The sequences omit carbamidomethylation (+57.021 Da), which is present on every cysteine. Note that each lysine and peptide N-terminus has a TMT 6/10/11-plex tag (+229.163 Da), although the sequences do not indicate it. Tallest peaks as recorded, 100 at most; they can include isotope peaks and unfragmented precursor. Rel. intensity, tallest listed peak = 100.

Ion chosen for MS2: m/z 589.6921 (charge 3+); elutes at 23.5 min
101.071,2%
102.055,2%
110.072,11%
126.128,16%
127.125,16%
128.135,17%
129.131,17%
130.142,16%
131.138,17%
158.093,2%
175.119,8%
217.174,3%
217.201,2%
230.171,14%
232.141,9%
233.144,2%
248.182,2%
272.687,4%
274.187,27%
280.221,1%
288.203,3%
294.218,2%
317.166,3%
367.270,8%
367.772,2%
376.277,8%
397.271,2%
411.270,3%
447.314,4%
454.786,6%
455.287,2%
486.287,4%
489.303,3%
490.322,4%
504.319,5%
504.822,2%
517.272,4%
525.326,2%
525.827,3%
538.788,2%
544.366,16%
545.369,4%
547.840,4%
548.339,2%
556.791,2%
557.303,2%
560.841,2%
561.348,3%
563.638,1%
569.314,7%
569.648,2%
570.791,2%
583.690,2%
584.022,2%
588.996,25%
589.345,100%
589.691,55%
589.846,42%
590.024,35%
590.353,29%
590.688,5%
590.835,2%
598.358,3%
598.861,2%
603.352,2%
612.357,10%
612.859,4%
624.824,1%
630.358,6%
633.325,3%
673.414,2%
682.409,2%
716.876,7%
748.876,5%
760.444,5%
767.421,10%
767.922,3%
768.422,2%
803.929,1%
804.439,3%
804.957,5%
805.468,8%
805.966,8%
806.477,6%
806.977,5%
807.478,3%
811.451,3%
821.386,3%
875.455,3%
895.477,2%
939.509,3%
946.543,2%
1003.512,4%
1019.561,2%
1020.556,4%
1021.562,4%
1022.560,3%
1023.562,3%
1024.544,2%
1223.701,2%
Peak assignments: y1 at 376.277; y2 at 447.314; y3 at 544.366; y3^2 at 272.687; y4 at 673.414; y5 at 760.444; y7 at 946.543; b1^2 at 294.218; b3^2 at 411.270; b4^2 at 454.786; b5^2 at 504.319; b6^2 at 547.840; b7 at 1223.701; b7^2 at 612.357; b7-H2O^2 at 603.352; prec-H2O^3 at 583.690; prec^3 at 589.691; imm E at 102.055; tag ion at 230.171; tag reporter at 126.128; tag reporter at 127.125; tag reporter at 128.135; tag reporter at 129.131; tag reporter at 130.142; tag reporter at 131.138; b4^2 13C at 455.287; b5^2 13C at 504.822; y3 13C at 545.369; b6^2 13C at 548.339; prec-H2O^3 13C at 584.022; prec^3 13C at 590.024; b7^2 13C at 612.859
Interpretation: KYASVSEPAK
Confidence in the match: 99%
Lower-ranked matches: none found
PTMs: only the fixed ones
Bonds covered: 8 of 9
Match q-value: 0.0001
Taxon: Rattus norvegicus
Likely co-fragmented peptide: QQM[Oxidation]LEQHLQDVR (3+), giving y1 at 175.119; y2 at 274.187; b2 at 486.287; y4 at 517.272; y5 at 630.358; b3 at 633.325; y6 at 767.421; b5 at 875.455; y7 at 895.477; b6 at 1003.512

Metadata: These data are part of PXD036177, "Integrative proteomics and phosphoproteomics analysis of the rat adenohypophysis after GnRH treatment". Sample from Rattus norvegicus. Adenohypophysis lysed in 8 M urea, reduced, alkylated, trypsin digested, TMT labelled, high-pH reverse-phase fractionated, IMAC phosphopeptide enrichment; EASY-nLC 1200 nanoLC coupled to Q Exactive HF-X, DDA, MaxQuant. Sample details: material: adenohypophysis; multiplexed conditions: negative control and GnRH (gonadorelin) treated. Digestion: trypsin. Dissociation method: HCD.